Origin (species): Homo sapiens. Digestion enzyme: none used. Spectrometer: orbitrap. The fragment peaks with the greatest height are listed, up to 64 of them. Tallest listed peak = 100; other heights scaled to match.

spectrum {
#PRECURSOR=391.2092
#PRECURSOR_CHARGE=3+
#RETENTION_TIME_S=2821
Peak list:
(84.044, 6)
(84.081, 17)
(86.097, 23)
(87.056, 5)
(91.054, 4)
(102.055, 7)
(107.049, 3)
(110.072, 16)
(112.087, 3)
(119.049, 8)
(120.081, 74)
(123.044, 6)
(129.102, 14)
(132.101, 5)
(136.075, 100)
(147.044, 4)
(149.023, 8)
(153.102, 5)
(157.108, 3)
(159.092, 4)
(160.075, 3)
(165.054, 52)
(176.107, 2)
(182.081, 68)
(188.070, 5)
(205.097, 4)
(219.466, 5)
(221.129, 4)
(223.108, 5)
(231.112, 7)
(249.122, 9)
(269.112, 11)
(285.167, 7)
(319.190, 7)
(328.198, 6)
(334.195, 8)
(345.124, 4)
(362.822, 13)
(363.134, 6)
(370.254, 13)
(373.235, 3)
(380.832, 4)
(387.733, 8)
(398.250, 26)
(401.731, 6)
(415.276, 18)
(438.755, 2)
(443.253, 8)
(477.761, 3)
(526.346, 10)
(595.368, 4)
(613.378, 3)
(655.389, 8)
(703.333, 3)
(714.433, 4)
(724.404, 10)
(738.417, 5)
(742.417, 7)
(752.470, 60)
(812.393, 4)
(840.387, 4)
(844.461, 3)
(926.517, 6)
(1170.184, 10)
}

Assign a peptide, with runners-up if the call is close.
RQLKEFTSY 99%

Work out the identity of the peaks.
m/z 84.044: imm E-H2O
m/z 84.081: imm K-NH3
m/z 86.097: imm L/I
m/z 102.055: imm E
m/z 112.087: imm R-NH3
m/z 120.081: imm F
m/z 136.075: imm Y
m/z 182.081: y_1
m/z 221.129: FT-CO internal
m/z 231.112: FT-H2O internal
m/z 249.122: FT internal
m/z 269.112: y_2
m/z 285.167: b_2
m/z 319.190: b_5-H2O(2+)
m/z 328.198: b_5(2+)
m/z 370.254: a_3
m/z 398.250: b_3
m/z 401.731: b_6(2+)
m/z 443.253: b_7-H2O(2+)
m/z 526.346: b_4
m/z 655.389: b_5

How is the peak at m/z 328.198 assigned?
m/z 328.198 = b_5(2+); the first 5 residues (RQLKE), charge 2+.

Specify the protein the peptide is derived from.
FERM, ARHGEF and pleckstrin domain-containing protein 2 (FARP2, O94887), residues 628 to 636.

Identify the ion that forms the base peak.
Ion imm Y is the peak at m/z 136.075: the immonium ion of tyrosine.